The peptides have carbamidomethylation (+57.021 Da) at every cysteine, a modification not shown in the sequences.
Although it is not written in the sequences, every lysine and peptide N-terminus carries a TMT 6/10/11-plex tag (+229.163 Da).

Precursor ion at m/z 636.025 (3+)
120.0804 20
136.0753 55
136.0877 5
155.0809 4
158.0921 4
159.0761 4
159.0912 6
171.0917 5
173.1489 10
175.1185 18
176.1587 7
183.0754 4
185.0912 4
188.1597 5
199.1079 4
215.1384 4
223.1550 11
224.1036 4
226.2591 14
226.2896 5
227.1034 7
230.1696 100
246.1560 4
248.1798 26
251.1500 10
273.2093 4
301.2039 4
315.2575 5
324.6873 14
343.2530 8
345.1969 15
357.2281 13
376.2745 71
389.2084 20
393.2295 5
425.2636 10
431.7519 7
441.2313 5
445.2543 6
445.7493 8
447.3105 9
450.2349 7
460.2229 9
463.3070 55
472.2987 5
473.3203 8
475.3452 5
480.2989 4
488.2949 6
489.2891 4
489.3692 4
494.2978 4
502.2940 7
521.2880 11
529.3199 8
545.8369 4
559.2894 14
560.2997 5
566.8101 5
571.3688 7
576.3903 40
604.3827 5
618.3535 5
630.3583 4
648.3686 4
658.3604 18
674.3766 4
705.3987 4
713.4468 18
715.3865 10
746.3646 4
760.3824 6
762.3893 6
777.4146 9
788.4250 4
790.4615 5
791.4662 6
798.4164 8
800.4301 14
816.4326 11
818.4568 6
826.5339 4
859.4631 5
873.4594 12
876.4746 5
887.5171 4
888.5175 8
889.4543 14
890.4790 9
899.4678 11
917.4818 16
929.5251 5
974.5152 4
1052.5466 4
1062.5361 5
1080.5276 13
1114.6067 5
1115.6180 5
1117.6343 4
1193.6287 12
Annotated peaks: y1 +K = 376.2745; y2 +S = 463.3070; y3 +L = 576.3903; y4 +H = 713.4468; y4^2 = 357.2281; y5 +L = 826.5339; y7^2 +TY = 545.8369; b1 +N(+0.98) = 345.1969; b2 +D = 460.2229; b3 +V = 559.2894; b4 +V = 658.3604; b5 +G = 715.3865; b6 +T = 816.4326; b7 +T = 917.4818; b8 +Y = 1080.5276; b9 +L = 1193.6287; y2-H2O^2 = 223.1550; b6-H2O = 798.4164; b7-H2O = 899.4678; b8-H2O = 1062.5361; a8 = 1052.5466; precursor-NH3^3 = 630.3583; immonium Y = 136.0753; whole tag = 230.1696
Best candidate: N(+0.98)DVVGTTYLHLSK
Certainty: 99%
PTMs: deamidation on N1
Molecular formula: C80[13C]8H142N18[15N]2O26
Monoisotopic mass: 1905.0613 Da
Backbone bonds with an ion: 12 of 12
Species: Homo sapiens
Observed mass: 1905.053 Da

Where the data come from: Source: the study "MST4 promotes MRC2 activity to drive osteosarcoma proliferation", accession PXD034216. This one is from Homo sapiens. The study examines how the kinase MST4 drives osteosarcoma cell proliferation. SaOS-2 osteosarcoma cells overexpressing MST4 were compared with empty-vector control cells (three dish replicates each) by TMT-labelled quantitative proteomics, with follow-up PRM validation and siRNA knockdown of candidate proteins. Recorded for this sample: strain: SaOS-2; material: osteosarcoma cells; tmt mix: MST4 overexpression and empty vector control, three replicates each. The enzyme used for digestion was trypsin. Instrument = Orbitrap Fusion; fragmentation = HCD.